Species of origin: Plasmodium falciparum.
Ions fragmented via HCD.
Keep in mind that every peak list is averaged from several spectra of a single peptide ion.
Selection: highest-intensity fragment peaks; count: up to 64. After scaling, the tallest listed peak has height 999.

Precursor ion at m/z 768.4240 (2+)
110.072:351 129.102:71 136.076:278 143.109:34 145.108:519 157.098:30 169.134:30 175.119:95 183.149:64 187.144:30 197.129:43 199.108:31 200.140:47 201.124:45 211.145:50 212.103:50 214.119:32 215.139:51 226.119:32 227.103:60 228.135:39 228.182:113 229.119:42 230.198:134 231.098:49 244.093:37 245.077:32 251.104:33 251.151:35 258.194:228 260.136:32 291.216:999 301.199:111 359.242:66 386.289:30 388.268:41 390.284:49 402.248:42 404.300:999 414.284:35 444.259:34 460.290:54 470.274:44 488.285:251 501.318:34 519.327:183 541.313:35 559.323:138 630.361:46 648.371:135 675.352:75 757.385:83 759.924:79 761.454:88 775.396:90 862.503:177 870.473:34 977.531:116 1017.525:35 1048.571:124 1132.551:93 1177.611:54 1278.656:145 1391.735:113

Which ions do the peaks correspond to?
291.216,y1 +K(itraq4)
404.300,y2 +L
519.327,y3 +D
648.371,y4 +E
761.454,y5 +L
862.503,y6 +T
977.531,y7 +D
1048.571,y8 +A
1177.611,y9 +E
1278.656,y10 +T
258.194,b1 +(itraq4)-L
359.242,b2 +T
488.285,b3 +E
559.323,b4 +A
775.396,b6 +DT
1017.525,b8 +LE
1132.551,b9 +D
386.289,y2-H2O
501.318,y3-H2O
630.361,y4-H2O
470.274,b3-H2O
541.313,b4-H2O
757.385,b6-H2O
870.473,b7-H2O
230.198,a1
460.290,a3
187.144,internal-TL-CO
197.129,internal-TL-H2O
201.124,internal-DL-CO
215.139,internal-TL
229.119,internal-DL
231.098,internal-TE
245.077,internal-ED
145.108,whole tag

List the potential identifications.
(itraq4)-LTEADTLEDLK(itraq4)
Probability correct: 99%
Runners-up: n/a

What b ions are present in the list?
b1, b2, b3, b4, b6, b8 and b9.

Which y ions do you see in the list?
y1, y2, y3, y4, y5, y6, y7, y8, y9 and y10.

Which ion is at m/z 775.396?
The ion b6 gives the peak at m/z 775.396; it corresponds to the first 6 residues (LTEADT), charge 1+.